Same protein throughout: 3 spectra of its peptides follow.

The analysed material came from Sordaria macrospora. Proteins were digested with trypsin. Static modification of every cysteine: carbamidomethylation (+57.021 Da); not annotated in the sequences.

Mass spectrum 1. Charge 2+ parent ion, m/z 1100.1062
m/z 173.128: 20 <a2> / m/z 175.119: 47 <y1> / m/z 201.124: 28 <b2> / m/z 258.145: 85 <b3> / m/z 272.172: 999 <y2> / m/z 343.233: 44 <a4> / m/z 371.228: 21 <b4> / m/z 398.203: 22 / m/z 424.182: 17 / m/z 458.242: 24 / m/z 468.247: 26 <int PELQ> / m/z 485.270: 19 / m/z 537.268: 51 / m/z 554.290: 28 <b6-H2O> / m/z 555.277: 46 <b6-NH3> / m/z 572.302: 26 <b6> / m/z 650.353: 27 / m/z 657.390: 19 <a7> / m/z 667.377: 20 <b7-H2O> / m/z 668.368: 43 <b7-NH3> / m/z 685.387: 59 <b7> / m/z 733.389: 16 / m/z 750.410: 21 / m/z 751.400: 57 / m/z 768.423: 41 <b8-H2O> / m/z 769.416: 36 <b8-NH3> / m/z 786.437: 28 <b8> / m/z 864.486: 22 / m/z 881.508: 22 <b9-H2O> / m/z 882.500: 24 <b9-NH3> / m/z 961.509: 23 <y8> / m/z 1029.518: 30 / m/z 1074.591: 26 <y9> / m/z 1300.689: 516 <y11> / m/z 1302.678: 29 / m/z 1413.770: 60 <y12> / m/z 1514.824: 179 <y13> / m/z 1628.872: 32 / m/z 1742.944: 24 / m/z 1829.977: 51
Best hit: SLGISNITLPELQYLVADPR
Confidence in the match: confident

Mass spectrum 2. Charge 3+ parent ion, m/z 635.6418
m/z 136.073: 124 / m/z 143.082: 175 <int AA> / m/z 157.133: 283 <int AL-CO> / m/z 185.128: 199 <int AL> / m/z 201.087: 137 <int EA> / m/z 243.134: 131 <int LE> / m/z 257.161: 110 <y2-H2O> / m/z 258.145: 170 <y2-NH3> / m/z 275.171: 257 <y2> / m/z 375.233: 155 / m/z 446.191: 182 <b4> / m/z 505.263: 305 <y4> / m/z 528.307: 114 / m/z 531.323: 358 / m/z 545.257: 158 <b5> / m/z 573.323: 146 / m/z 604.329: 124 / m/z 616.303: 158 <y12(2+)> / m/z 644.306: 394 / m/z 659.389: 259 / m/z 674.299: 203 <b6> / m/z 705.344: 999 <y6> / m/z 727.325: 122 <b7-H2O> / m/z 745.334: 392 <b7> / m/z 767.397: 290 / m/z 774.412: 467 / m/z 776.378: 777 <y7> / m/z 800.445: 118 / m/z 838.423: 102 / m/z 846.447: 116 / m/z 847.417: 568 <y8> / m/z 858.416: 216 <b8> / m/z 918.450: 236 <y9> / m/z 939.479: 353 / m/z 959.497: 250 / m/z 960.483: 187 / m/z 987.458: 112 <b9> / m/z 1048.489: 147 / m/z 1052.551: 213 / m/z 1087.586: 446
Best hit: STQEVEALEAAAAETEQK
Confidence in the match: confident

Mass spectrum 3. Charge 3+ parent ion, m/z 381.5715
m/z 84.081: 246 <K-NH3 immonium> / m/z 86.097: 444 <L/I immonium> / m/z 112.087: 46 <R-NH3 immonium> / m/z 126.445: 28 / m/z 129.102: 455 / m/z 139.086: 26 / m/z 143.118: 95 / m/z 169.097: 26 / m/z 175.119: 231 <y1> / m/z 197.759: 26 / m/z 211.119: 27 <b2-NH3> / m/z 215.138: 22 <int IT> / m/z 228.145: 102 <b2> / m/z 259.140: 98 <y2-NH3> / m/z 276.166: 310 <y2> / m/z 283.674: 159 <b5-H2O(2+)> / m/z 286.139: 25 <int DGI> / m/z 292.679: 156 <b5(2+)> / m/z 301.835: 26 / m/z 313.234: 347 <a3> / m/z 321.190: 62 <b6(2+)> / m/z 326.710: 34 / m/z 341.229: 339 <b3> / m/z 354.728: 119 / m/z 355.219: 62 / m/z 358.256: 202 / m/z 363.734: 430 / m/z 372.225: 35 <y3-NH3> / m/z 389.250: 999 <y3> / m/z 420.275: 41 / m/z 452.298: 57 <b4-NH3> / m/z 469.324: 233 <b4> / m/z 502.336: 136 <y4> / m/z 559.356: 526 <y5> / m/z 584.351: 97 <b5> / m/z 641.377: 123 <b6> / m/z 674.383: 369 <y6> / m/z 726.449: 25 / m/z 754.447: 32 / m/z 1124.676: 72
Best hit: RAIKDGIITR
Confidence in the match: confident

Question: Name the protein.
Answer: NADP-dependent oxidoreductase domain-containing protein (SMACR_02410, A0A8S8ZJG0).

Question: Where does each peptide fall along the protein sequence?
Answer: RAIKDGIITR (337-346), SLGISNITLPELQYLVADPR (431-450), STQEVEALEAAAAETEQK (522-539).

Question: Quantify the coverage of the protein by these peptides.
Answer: 48 of 634 amino acid residues (8%).